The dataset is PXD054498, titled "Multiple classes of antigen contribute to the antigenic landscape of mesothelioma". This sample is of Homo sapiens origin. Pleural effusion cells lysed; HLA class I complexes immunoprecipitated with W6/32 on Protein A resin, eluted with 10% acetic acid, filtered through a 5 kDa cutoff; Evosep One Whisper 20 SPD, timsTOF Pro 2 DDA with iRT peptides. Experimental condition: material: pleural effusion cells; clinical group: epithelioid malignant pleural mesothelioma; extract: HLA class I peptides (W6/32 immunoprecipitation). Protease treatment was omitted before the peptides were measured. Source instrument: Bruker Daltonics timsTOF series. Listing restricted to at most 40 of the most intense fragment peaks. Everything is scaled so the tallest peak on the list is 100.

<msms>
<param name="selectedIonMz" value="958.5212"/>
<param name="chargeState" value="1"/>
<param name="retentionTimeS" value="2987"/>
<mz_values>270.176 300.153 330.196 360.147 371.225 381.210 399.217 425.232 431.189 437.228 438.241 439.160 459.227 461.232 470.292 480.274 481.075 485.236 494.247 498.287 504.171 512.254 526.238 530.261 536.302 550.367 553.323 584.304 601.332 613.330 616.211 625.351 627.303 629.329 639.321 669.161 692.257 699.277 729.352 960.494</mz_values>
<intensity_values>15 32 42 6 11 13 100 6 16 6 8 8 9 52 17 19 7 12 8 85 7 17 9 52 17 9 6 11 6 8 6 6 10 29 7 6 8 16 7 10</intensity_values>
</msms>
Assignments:
330.196: y3 +PTL
461.232: y4 +M
300.153: b3 +EVA
399.217: b4 +V
498.287: b5 +V
629.329: b6 +M
381.210: b4-H2O
480.274: b5-H2O
371.225: a4
470.292: a5
601.332: a6
270.176: int(VAV)
Hits:
1) EVAVVMPTL 0.99
Chemical formula: C43H75N9O13S; Precursor error: -6.9 ppm; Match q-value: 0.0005; From protein: Uncharacterized protein C6orf132 (C6orf132, Q5T0Z8); Organism: Homo sapiens; Observed mass: 957.514 Da; Stretches of unproven order: E1-A3, P7-L9